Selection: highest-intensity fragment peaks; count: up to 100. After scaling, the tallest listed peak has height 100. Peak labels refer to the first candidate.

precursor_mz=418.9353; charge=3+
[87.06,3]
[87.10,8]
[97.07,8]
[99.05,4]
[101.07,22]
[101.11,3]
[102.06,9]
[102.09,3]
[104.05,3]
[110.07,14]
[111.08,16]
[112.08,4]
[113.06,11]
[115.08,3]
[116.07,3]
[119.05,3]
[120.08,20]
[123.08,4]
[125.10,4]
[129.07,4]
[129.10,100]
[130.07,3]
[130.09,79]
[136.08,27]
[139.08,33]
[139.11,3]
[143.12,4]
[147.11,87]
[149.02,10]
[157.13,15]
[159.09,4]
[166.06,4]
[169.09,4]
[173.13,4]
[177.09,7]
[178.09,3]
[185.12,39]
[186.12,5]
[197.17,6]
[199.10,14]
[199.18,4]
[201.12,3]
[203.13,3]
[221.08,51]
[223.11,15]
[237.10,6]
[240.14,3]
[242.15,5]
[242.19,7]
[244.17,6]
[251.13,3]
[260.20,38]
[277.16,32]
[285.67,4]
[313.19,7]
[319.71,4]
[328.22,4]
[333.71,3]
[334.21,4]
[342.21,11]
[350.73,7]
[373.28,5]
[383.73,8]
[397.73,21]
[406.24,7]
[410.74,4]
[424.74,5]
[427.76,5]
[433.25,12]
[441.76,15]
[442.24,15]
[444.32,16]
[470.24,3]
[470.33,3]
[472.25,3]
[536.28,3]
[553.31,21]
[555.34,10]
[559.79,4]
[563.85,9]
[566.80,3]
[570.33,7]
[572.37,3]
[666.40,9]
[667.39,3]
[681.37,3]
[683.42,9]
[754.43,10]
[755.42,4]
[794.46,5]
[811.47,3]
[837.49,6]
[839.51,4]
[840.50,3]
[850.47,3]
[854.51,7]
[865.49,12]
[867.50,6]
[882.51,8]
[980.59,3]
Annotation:
immonium Q 101.07
a1 101.11
y1-H2O 129.10
y1-NH3 130.09
y1 147.11
int LQ 242.15
b2 242.19
y2 260.20
b5-NH3²⁺ 277.16
b5²⁺ 285.67
int LQA 313.19
b6-NH3²⁺ 333.71
b6²⁺ 342.21
y3 373.28
b7-NH3²⁺ 397.73
b7²⁺ 406.24
b8-NH3²⁺ 433.25
b8²⁺ 441.76
int LRGD 442.24
y4 444.32
b5-NH3 553.31
y5-NH3 555.34
y10²⁺ 563.85
b5 570.33
y5 572.37
b6-NH3 666.40
b6 683.42
b7-NH3 794.46
b7 811.47
y8-H2O 839.51
b8-NH3 865.49
b8 882.51
Peptide: KLRGDLQAILK
P(correct): 99%
Chemical formula: C56H103N17O15; Monoisotopic mass: 1253.7820 Da; Precursor error: +1.7 ppm; Share of listed intensity explained: 54%; Backbone bonds with an ion: 8 of 10; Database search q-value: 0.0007; Source protein: Transcriptional regulator, MerR family (NITMOv2_4462, A0A0K2GIS1); Organism: Nitrospira moscoviensis; Precursor neutral mass: 1253.784 Da

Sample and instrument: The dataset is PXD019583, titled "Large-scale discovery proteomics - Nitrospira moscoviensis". Sample source (organism): Nitrospira moscoviensis. The peptides come from proteins digested with trypsin. Analysis was carried out on Q Exactive.